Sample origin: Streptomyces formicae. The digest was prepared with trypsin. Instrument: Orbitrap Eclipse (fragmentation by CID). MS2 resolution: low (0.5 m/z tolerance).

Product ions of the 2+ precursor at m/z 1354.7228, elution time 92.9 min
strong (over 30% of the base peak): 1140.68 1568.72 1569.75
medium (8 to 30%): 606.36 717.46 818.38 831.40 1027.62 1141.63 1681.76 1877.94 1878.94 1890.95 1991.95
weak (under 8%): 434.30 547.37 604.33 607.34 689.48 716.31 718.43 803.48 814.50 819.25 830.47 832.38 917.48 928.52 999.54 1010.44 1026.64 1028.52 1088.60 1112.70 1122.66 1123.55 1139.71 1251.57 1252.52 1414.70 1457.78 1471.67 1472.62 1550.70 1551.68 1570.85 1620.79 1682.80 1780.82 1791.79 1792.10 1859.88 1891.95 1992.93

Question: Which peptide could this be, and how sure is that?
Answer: (+304.21)-ELGINPVLPGYYGNVPDGFVQR
How sure: very strong

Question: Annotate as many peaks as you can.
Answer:
b1: 434.30
b2: 547.37
b3: 604.33
y5: 606.36
y5 isotope: 607.34
b4: 717.46
b4 isotope: 718.43
y7: 818.38
y7 isotope: 819.25
b5: 831.40
b5 isotope: 832.38
y8: 917.48
b6: 928.52
a7: 999.54
b7: 1027.62
b7 isotope: 1028.52
y10: 1088.60
a8: 1112.70
b8-H2O: 1122.66
b8: 1140.68
b8 isotope: 1141.63
y11: 1251.57
y11 isotope: 1252.52
b11: 1457.78
y13: 1471.67
y13 isotope: 1472.62
y14-H2O: 1550.70
y14-NH3: 1551.68
y14: 1568.72
y14 isotope: 1569.75
b12: 1620.79
y15: 1681.76
y15 isotope: 1682.80
y17-H2O: 1859.88
y17: 1877.94
y17 isotope: 1878.94
b15: 1890.95
b15 isotope: 1891.95
y18: 1991.95
y18 isotope: 1992.93